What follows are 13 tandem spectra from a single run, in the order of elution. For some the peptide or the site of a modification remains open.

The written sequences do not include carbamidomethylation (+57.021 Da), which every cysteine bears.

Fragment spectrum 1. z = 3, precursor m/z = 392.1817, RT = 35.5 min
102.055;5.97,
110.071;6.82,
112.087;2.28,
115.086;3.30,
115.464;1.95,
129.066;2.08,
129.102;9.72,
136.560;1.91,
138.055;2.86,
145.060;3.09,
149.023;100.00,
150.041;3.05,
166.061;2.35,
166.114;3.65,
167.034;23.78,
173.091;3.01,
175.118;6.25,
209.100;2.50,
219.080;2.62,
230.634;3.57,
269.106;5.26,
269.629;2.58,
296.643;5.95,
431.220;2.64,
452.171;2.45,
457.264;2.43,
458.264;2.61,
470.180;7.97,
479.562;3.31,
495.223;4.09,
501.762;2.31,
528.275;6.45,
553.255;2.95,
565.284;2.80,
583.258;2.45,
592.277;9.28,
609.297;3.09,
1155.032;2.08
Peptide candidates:
- MHSNLPGM(ox)SGK (0.75)
Observed mass: 1173.523 Da
Matched peaks:
y5+	495.223
y6+	592.277
y6++	296.643
b2+	269.106
b4+	470.180
b5+	583.258
y1-H2O+	129.102
y6-CH4SO+	528.275
b4-H2O+	452.171
immonium H	110.071

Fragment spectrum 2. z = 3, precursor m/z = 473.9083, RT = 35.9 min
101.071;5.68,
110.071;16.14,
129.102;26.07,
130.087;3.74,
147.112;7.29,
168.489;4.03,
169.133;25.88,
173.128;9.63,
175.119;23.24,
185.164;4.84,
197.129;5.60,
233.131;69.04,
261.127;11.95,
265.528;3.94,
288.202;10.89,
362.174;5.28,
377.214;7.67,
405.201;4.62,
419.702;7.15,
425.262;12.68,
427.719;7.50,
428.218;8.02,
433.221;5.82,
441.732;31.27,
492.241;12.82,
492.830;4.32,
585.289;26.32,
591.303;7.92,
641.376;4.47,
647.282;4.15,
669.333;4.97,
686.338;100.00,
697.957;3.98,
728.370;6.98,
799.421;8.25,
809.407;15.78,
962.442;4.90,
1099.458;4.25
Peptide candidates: no peptide assigned
Observed mass: 1418.703 Da

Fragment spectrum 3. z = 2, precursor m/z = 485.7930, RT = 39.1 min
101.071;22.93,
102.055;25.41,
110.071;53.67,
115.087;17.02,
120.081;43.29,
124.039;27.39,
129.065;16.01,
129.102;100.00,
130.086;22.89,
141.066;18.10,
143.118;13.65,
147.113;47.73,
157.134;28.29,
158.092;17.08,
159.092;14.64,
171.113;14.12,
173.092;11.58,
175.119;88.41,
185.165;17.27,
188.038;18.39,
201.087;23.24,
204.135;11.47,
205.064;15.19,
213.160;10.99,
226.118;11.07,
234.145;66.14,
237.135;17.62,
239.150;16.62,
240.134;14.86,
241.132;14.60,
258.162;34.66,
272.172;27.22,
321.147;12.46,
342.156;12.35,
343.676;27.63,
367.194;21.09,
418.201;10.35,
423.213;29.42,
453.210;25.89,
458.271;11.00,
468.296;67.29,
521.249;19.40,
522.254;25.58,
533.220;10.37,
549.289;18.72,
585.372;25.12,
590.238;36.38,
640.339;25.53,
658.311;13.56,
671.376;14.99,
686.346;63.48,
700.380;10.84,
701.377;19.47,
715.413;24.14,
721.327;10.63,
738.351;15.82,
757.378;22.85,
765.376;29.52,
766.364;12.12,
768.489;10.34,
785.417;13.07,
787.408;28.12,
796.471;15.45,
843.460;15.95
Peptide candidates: not identified
Observed mass: 969.571 Da

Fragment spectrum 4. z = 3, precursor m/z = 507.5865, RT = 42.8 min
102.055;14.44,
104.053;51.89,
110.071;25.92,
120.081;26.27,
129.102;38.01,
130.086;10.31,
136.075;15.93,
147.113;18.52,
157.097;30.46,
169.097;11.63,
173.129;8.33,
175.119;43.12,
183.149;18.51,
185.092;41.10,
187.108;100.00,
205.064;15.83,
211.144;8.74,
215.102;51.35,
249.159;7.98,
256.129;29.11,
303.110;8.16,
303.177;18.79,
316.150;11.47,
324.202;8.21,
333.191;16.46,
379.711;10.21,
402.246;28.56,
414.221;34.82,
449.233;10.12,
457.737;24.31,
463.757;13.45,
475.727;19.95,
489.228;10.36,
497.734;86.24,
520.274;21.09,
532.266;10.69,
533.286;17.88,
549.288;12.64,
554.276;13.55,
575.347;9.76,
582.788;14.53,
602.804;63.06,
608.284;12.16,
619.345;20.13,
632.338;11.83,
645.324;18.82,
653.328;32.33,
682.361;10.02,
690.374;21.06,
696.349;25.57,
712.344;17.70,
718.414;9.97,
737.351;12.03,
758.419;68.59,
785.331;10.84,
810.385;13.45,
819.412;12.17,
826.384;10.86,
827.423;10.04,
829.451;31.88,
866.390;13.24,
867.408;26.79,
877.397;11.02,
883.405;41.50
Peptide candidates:
- QDITDTEVVAHHR (0.90)
Modifications: none
Backbone bonds with an ion: 7 of 12
Observed mass: 1519.738 Da
Order not shown by the fragments: Q1-I3, D5-E7
Matched peaks:
y1+	175.119
y3+	449.233
y4+	520.274
y5+	619.345
y6+	718.414
y9++	532.266
y10++	582.788
y7-H2O+	829.451
b7-H2O+	785.331
immonium E	102.055
immonium H	110.071
Likely interfering peptide: MGNYM(ox)VQR, charge 2, m/z 507.73; its peaks: b3+ 303.110, y2+ 303.177, y3+ 402.246, y5+ 712.344, y6+ 826.384, y7+ 883.405

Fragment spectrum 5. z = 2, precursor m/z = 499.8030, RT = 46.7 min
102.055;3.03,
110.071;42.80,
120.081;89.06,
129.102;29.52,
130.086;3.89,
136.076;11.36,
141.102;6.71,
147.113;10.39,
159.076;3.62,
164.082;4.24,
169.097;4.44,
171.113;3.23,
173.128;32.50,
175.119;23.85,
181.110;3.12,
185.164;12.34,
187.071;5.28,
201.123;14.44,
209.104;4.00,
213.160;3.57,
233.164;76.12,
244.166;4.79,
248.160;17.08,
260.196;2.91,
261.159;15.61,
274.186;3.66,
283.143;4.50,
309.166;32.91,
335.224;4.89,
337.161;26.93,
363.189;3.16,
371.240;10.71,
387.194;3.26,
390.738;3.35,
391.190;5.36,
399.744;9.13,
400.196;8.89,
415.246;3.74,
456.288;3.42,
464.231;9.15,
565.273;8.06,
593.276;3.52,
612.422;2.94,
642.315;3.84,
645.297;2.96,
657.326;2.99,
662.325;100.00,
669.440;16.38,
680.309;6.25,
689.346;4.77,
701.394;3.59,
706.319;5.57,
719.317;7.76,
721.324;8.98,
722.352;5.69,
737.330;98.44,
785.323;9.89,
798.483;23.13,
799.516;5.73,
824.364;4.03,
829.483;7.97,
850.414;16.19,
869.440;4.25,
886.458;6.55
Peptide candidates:
- SLEGLKPVR (0.95)
Modifications: none
Backbone bonds with an ion: 7 of 8
Observed mass: 997.591 Da
Order not shown by the fragments: L5-K6
Matched peaks:
y1+	175.119
y2+	274.186
y3+	371.240
y5+	612.422
y6+	669.440
y6++	335.224
y7+	798.483
y7++	399.744
y8++	456.288
b2+	201.123
y7-H2O++	390.738
a2+	173.128
immonium E	102.055
Likely interfering peptide: FLGSETDTK, charge 2, m/z 499.25; its peaks: y1+ 147.113, y2+ 248.160, b2+ 261.159, y3+ 363.189, y4+ 464.231, y5+ 593.276, y6+ 680.309, y7+ 737.330, y8+ 850.414

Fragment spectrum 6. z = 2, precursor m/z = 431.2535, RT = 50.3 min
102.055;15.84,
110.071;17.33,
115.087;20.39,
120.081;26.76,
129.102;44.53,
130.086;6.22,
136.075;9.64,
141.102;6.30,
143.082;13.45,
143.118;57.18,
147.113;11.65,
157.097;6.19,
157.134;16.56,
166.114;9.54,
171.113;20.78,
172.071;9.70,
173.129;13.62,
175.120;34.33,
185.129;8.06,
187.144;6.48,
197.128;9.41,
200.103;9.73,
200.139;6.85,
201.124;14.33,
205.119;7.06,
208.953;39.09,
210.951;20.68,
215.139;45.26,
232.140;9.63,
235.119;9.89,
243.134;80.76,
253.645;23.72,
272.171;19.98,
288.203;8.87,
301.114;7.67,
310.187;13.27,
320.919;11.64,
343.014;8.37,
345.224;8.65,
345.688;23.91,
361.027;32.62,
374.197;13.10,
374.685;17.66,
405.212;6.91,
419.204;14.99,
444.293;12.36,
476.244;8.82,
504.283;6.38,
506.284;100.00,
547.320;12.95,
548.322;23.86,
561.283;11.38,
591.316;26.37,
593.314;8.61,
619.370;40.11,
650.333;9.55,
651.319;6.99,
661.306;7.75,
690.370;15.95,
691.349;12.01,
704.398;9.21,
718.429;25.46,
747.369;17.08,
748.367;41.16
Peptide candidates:
- LELPHPR (0.45)
Observed mass: 860.492 Da
Matched peaks:
y1+	175.120
y2+	272.171
y4+	506.284
y4++	253.645
y5+	619.370
y5++	310.187
b2+	243.134
a2+	215.139
immonium E	102.055
immonium H	110.071

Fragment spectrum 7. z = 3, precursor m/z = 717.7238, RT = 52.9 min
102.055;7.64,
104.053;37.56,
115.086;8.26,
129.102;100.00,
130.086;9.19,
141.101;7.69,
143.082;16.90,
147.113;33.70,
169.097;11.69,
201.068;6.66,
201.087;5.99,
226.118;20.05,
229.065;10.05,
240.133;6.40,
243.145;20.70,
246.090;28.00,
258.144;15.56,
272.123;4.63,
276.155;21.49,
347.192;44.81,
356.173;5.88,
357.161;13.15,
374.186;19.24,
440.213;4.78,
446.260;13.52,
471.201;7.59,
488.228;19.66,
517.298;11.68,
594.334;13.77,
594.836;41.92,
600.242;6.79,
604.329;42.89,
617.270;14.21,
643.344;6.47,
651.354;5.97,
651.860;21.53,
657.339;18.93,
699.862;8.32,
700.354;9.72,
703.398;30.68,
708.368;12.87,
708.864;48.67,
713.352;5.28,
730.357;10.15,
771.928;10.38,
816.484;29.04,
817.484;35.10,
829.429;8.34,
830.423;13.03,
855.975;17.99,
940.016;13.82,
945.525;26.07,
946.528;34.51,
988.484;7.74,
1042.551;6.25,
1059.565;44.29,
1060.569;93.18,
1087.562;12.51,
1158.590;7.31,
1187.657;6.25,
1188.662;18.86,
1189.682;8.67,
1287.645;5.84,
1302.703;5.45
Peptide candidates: not identified
Observed mass: 2150.150 Da
Some peaks fit a peptide that may have been co-isolated: MNKNELVSAVAEK, charge 2, m/z 716.88; its peaks: y1+ 147.113, b2+ 246.090, y2+ 276.155, y3+ 347.192, b3+ 374.186, y4+ 446.260, b4+ 488.228, y5+ 517.298, y6+ 604.329, b5+ 617.270, y7+ 703.398, b6+ 730.357, y8+ 816.484, b7+ 829.429, y9+ 945.525, y10+ 1059.565, y11+ 1187.657

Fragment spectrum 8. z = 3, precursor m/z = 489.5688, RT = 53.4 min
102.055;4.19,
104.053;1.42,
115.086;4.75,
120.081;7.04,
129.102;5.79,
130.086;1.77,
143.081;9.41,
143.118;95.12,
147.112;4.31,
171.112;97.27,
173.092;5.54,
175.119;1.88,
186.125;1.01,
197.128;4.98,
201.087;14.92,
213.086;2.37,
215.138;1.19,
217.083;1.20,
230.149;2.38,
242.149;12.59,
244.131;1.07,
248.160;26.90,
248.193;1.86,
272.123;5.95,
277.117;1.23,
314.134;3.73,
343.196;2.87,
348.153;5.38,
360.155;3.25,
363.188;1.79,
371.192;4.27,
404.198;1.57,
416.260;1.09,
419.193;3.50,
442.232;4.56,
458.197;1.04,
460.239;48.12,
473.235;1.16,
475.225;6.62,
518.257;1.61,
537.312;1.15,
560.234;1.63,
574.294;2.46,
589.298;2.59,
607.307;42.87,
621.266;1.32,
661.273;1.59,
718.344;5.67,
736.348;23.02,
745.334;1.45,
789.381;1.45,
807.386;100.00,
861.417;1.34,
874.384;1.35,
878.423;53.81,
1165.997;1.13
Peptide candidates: no peptide assigned
Observed mass: 1465.685 Da
Some peaks fit a peptide that may have been co-isolated: VAAEFPDTK, charge 2, m/z 489.25; its peaks: y1+ 147.112, b2+ 171.112, b3+ 242.149, y2+ 248.160, y3+ 363.188, b4+ 371.192, y4+ 460.239, b5+ 518.257, y5+ 607.307, y6+ 736.348, y7+ 807.386, y8+ 878.423

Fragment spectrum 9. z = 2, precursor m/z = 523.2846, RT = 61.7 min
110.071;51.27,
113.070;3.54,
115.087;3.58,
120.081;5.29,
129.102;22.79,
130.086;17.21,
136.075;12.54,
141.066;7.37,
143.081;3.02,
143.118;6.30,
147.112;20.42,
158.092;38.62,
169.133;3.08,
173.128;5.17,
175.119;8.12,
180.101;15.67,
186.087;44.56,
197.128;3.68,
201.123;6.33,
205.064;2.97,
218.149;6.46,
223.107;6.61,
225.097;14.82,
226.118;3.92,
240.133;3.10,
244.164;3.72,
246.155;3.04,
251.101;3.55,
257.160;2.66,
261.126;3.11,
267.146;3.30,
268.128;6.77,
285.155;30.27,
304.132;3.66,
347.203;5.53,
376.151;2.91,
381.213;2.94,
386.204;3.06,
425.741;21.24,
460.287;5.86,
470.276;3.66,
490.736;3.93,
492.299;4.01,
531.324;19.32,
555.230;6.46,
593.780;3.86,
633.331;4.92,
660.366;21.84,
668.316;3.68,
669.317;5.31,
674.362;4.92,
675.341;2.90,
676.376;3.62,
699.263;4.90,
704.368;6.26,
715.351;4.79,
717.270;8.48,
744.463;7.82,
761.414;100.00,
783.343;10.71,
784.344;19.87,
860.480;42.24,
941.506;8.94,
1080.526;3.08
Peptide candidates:
- NAVTEALTAR (0.95)
Modifications: none
Backbone bonds with an ion: 8 of 9
Observed mass: 1044.555 Da
Order not shown by the fragments: N1-A2
Matched peaks:
y1+	175.119
y2+	246.155
y3+	347.203
y4+	460.287
y5+	531.324
y6+	660.366
y7+	761.414
y7++	381.213
y8+	860.480
b2+	186.087
b3+	285.155
b4+	386.204
b3-H2O+	267.146
b3-NH3+	268.128
a2+	158.092
a3+	257.160
int(VT-CO)	173.128
int(VT)	201.123
Likely interfering peptide: LM(ox)DIGCYR, charge 2, m/z 522.24; its peaks: b2+ 261.126, b3+ 376.151, y4+ 555.230, y5+ 668.316, y6+ 783.343

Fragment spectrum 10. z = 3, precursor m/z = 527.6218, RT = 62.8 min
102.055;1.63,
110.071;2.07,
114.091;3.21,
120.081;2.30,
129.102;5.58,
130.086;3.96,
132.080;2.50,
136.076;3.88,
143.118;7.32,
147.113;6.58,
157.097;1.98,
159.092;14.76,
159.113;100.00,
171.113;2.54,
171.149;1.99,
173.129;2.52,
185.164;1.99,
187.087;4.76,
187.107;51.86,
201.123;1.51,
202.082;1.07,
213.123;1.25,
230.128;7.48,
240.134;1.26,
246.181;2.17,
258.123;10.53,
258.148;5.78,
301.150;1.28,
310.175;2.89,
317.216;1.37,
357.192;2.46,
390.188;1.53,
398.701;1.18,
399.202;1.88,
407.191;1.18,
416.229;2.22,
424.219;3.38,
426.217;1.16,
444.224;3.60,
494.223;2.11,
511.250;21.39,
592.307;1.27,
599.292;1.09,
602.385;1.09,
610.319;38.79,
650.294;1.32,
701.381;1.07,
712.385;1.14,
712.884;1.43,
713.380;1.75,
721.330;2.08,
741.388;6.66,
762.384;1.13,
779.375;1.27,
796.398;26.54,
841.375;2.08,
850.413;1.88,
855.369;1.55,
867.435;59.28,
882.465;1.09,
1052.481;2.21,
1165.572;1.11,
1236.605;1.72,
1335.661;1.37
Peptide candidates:
- VGGARPYYDTALAVK (0.90)
Modifications: none
Backbone bonds with an ion: 6 of 14
Observed mass: 1579.844 Da
Order not shown by the fragments: G3-D9, T10-L12
Matched peaks:
y1+	147.113
y2+	246.181
y3+	317.216
y3++	159.113
y6+	602.385
y13++	712.884
y14++	741.388
b2+	157.097
b13+	1335.661
y1-NH3+	130.086
a2+	129.102
immonium Y	136.076
y13++ isotope	713.380
Likely interfering peptide: SVAWVSNYK, charge 2, m/z 527.27; its peaks: b2+ 187.107, y2+ 310.175, y3+ 424.219, b4+ 444.224, y4+ 511.250, y5+ 610.319, y6+ 796.398, y7+ 867.435

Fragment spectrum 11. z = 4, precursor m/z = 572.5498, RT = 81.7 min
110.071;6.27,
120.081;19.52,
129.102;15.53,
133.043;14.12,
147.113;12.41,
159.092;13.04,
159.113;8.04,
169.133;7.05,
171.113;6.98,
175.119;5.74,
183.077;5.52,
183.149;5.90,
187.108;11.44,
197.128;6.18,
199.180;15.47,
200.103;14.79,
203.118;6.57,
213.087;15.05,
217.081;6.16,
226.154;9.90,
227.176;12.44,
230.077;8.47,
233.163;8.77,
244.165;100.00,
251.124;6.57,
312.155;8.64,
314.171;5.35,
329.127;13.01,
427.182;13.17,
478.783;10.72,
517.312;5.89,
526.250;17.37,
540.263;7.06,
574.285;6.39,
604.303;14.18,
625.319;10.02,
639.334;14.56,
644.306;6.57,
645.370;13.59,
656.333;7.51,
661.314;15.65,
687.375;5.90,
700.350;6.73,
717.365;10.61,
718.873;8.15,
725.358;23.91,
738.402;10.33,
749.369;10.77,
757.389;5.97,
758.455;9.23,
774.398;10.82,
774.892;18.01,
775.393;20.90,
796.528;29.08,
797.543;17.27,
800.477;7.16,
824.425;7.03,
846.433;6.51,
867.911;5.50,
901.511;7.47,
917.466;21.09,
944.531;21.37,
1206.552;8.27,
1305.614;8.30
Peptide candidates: unknown
Observed mass: 2286.170 Da

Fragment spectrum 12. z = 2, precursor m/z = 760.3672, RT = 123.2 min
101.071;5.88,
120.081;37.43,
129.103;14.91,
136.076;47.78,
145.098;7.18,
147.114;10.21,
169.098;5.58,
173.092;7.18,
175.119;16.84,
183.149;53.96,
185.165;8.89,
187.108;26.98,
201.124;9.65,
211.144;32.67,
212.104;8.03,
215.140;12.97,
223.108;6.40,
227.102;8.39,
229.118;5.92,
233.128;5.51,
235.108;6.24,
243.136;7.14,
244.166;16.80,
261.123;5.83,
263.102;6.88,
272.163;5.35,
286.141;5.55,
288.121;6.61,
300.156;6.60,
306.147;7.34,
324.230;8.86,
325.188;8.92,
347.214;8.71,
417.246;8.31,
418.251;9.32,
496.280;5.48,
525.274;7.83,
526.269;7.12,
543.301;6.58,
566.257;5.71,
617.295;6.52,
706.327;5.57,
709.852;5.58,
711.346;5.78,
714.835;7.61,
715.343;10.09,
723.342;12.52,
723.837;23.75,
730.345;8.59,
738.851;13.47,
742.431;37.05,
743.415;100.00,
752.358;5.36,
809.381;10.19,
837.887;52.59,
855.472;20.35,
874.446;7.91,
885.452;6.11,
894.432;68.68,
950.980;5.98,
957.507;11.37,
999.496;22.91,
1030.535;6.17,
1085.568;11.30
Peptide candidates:
- TADFGAFVNFFGAR (0.35)
Observed mass: 1518.720 Da
Matched peaks:
y1+	175.119
y6+	711.346
y8+	957.507
y10+	1085.568
y13++	709.852
b2+	173.092
b3+	288.121
b8+	809.381
a2+	145.098
immonium F	120.081

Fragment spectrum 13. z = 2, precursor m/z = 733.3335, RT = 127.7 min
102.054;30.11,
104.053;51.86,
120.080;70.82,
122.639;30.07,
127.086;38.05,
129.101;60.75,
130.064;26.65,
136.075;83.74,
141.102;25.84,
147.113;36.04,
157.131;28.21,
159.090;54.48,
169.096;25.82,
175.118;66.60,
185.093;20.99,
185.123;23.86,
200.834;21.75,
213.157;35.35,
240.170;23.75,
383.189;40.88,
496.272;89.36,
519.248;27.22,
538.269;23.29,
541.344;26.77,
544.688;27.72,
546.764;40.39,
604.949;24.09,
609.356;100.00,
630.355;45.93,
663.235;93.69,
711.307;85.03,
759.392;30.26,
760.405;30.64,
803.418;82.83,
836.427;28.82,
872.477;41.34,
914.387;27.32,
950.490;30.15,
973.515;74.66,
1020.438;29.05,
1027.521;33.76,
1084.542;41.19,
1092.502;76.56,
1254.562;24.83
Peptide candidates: not identified
Observed mass: 1464.652 Da

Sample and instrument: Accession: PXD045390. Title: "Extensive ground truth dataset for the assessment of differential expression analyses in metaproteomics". A ground-truth metaproteomics dataset built to benchmark statistical methods for differential protein abundance. Six microbes were grown in biological quadruplicate under one or two conditions (temperature, light, medium, or closely related strains) and their peptides were mixed at defined ratios into three background matrices (mouse feces, sterile corn root, gnotobiotic mouse feces), giving 13 mixes of different complexity in quadruplicate; pure cultures were also measured. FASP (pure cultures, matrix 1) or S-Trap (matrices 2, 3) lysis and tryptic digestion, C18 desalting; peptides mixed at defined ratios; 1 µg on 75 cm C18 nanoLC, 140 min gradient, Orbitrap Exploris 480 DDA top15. The peptides result from digestion with trypsin. Instrument used: Orbitrap Exploris 480. Fragmentation used: HCD.